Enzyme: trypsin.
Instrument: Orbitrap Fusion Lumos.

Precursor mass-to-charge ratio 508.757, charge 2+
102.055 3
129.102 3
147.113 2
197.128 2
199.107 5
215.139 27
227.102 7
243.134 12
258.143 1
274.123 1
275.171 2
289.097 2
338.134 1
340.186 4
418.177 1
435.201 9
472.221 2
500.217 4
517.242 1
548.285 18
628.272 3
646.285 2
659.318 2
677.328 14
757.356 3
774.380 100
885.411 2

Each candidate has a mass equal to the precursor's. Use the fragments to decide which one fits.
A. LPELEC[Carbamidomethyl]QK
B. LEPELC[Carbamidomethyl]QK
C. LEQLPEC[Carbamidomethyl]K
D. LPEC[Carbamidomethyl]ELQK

Option B: LEPELC[Carbamidomethyl]QK.

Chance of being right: 0.99
Peak identities: [(147.113, "y1"), (275.171, "y2"), (435.201, "y3"), (548.285, "y4"), (677.328, "y5"), (774.380, "y6"), (243.134, "b2"), (340.186, "b3"), (129.102, "y1-H2O"), (258.143, "y2-NH3"), (418.177, "y3-NH3"), (659.318, "y5-H2O"), (757.356, "y6-NH3"), (885.411, "y7-H2O"), (215.139, "a2"), (199.107, "internal-EP-CO"), (227.102, "internal-EP"), (274.123, "internal-LC[Carbamidomethyl]"), (289.097, "internal-C[Carbamidomethyl]Q"), (500.217, "internal-PELC[Carbamidomethyl]"), (628.272, "internal-PELC[Carbamidomethyl]Q"), (102.055, "E immonium")]